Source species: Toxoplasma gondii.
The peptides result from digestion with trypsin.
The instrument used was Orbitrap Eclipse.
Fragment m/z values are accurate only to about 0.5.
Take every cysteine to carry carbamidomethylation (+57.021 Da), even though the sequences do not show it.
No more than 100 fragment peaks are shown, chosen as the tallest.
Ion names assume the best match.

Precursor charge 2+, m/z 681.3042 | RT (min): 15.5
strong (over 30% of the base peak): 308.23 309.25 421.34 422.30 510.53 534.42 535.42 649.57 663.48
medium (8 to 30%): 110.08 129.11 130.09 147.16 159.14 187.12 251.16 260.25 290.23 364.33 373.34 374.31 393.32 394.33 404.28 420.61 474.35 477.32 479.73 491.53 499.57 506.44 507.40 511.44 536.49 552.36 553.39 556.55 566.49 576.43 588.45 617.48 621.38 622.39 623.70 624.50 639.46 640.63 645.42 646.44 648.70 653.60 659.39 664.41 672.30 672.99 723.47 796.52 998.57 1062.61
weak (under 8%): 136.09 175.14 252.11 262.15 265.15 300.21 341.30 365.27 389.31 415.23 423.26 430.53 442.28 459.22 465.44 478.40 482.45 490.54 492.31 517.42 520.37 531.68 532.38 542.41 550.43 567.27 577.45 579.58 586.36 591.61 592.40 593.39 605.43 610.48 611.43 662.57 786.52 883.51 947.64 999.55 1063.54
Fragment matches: imm H = 110.08; y(1)-H2O = 129.11; y(1) = 147.16; a(2) = 159.14; b(2) = 187.12; y(2) = 262.15; b(3) = 300.21; b(4) = 415.23; y(5)-H2O = 459.22; a(5) or y(9)^2 = 474.35; y(5) = 477.32; y(5) 13C = 478.40; y(6) = 576.43; y(11)^2 = 588.45; b(6)-H2O = 621.38; b(6) = 639.46; prec-H2O^2 = 672.30; y(7) = 723.47; b(7) = 786.52; y(9) = 947.64; y(10) = 1062.61; y(10) 13C = 1063.54
Putative peptide: DALDSHM[Oxidation]VGGTDK
Assignment confidence: very strong
Theoretical neutral mass: 1360.5929 Da
Backbone bonds with an ion: 8 of 12
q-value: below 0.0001
Source protein: Delta-aminolevulinic acid dehydratase (PBGS, S8F7E9)
Taxon: Toxoplasma gondii
Order taken from the database: D1-A2, S5-H6, G9-T11